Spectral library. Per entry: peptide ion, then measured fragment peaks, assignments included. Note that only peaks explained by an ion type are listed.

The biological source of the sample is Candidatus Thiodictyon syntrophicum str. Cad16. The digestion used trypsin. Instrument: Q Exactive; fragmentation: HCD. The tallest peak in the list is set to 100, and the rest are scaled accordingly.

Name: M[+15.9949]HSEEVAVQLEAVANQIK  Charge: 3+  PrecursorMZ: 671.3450
285.101/14.47 (b2),371.229/13.56 (y3-NH3),
400.667/53.74 (b7(2+)),502.297/20.92 (y4),
573.334/19.17 (y5),729.282/42.43 (b6),
743.440/66.25 (y7),800.321/100.00 (b7),
872.482/30.83 (y8),899.395/24.92 (b8),
1027.447/22.53 (b9)
Probability correct: 99%

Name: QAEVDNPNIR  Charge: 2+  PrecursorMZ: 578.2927
172.108/13.05 (a2),175.119/18.44 (y1),
182.092/28.39 (b2-H2O),183.076/20.78 (b2-NH3),
200.103/14.72 (b2),212.103/9.39 (int(NP)),
215.102/2.62 (int(VD)),230.076/2.03 (int(DN)),
288.202/3.47 (y2),311.134/20.59 (b3-H2O),
312.119/26.12 (b3-NH3),329.145/13.78 (b3),
402.246/2.75 (y3),410.202/3.59 (b4-H2O),
411.187/8.22 (b4-NH3),441.171/2.22 (int(DNPN)),
482.272/10.05 (y4-NH3),499.298/79.83 (y4),
525.228/17.43 (b5-H2O),569.285/70.26 (p-H2O(2+)),
596.313/10.17 (y5-NH3),613.341/100.00 (y5),
639.272/8.96 (b6-H2O),711.344/2.86 (y6-NH3),
728.368/84.13 (y6),810.410/2.65 (y7-NH3),
827.436/31.88 (y7),938.469/7.65 (y8-H2O),
956.480/52.15 (y8),1027.513/15.69 (y9)
Probability correct: 99%

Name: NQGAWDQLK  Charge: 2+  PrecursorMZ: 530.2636
129.102/17.21 (y1-H2O),130.086/13.22 (y1-NH3),
147.112/26.00 (y1),226.082/27.96 (b2-NH3),
243.109/23.54 (b2),503.282/27.46 (y4),
689.367/31.46 (y5),760.398/21.83 (y6),
817.421/100.00 (y7)
Probability correct: 99%

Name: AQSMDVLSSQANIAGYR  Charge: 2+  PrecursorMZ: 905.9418
175.119/5.75 (y1),183.077/16.77 (b2-NH3),
200.103/40.06 (b2),269.124/16.96 (b3-H2O),
287.135/28.64 (b3),334.107/23.62 (int(SMD)),
395.204/22.38 (y3),433.176/16.85 (int(SMDV)),
462.165/5.27 (int(QSMD)),466.240/32.40 (y4),
515.193/6.28 (b5-H2O),533.202/8.13 (b5),
693.368/19.79 (y6),764.404/22.92 (y7),
892.459/19.69 (y8),979.498/45.65 (y9),
1066.528/100.00 (y10),1179.615/87.94 (y11),
1278.679/29.42 (y12),1393.718/28.71 (y13),
1611.775/22.56 (y15)
Probability correct: 99%